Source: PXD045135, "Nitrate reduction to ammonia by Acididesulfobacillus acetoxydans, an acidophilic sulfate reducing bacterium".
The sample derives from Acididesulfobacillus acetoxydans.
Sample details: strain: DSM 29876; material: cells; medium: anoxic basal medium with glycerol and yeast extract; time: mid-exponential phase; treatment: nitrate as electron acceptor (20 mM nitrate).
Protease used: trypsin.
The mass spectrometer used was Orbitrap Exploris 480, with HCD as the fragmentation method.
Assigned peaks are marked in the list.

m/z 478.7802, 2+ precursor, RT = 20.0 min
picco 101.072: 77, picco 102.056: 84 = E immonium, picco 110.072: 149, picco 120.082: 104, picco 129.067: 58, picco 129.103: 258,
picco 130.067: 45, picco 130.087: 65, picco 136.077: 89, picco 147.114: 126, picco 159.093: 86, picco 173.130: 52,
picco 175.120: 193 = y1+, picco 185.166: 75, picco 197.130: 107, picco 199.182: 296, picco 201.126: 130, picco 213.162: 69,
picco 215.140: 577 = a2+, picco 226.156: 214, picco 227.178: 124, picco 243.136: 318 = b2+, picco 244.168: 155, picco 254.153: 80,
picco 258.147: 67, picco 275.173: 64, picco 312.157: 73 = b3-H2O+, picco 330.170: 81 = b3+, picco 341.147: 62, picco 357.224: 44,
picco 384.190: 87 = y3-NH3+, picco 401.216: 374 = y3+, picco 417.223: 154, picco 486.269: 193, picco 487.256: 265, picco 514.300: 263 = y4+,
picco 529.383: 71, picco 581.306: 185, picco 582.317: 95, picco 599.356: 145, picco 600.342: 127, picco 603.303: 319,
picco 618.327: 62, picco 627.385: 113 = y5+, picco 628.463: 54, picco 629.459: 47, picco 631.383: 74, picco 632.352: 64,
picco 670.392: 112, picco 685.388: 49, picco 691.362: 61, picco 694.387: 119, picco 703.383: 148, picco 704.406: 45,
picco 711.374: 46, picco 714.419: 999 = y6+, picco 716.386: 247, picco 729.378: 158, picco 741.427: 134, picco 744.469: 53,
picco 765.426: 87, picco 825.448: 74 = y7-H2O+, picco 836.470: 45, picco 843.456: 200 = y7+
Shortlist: {"LESILPER": 0.99}
PTMs: none
Molecular formula: C42H73N11O14
Precursor mass error: +12.5 ppm
Protein: GTP cyclohydrolase 1 type 2 homolog (DEACI_4038, A0A8S0Y4T4)
Order not shown by the fragments: P6-E7
Likely interfering peptide: RSLELAAIYDRK (3+), giving y1+ 147.114, b3+ 357.224, b4+ 486.269, y4+ 581.306, b5+ 599.356, b6+ 670.392, b7+ 741.427, y6+ 765.426, y7+ 836.470